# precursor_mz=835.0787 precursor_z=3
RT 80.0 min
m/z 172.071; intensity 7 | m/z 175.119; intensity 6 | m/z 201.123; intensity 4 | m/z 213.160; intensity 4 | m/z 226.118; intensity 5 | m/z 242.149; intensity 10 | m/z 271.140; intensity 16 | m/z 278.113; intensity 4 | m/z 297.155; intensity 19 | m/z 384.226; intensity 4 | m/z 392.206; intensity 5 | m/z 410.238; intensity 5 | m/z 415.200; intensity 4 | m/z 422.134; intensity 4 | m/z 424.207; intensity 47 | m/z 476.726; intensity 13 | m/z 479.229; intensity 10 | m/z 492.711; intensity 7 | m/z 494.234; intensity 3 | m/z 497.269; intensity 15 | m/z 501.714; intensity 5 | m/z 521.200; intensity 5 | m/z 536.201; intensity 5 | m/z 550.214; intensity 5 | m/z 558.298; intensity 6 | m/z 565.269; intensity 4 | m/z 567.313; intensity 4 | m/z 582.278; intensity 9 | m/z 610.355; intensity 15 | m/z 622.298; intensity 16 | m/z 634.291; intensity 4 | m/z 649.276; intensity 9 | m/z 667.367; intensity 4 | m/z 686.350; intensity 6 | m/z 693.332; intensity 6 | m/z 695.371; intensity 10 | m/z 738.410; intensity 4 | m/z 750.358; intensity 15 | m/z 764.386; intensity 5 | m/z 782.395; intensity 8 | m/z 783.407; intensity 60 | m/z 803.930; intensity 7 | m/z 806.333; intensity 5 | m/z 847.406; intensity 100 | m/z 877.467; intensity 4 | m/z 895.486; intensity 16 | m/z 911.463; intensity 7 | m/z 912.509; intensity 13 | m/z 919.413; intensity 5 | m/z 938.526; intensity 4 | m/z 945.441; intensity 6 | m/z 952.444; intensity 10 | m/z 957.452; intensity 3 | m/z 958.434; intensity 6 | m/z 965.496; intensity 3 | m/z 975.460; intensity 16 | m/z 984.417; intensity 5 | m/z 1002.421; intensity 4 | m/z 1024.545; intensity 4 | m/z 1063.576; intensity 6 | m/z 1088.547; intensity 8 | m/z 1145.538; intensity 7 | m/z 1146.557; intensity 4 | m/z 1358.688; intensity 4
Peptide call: LSPAQLGDIC[Trioxidation]VGNVLQPGAGATM[Oxidation]AR
P(correct): 85%
Elemental formula: C103H175N31O37S2
Calculated monoisotopic mass: 2502.2207 Da
Share of listed intensity explained: 74%
Bond coverage: 16 of 24
Protein: Acetyl-CoA acyltransferase 1 (ACAA1, Q3ZC41)
Protein's organism: Bos taurus
Measured neutral mass: 2502.214 Da
Residues the ladder does not order: L1-S2, P3-Q5, C10-V11, G12-V14, T22-A24
Fragment matches:
ion	m/z
y1	175.119
y4	494.234
y5	565.269
y6	622.298
y7	693.332
y8	750.358
y9	847.406
y9^2	424.207
y10	975.460
y11	1088.547
y14	1358.688
b2	201.123
b5	497.269
b6	610.355
b7	667.367
b8	782.395
b9	895.486
b11	1145.538
y6-64	558.298
y9-64	783.407
y9-64^2	392.206
y9-18^2	415.200
y10-64	911.463
y10-18	957.452
y10-17	958.434
y10-18^2	479.229
y11-64	1024.545
b8-18	764.386
b9-18	877.467
int(GN)	172.071
int(VL)	213.160
int(QP)	226.118
int(QL)	242.149
int(VGN)	271.140
int(PAQ)	297.155
int(PAQL)	410.238
int(C[Trioxidation]VGN)	422.134

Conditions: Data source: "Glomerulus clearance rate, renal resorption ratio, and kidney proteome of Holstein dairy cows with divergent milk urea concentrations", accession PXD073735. Species of origin: Bos taurus. Sample details: strain: German Holstein; material: kidney cortex and medulla; medium: total mixed ration, 15% crude protein. Digested with trypsin. Measured on Q Exactive HF.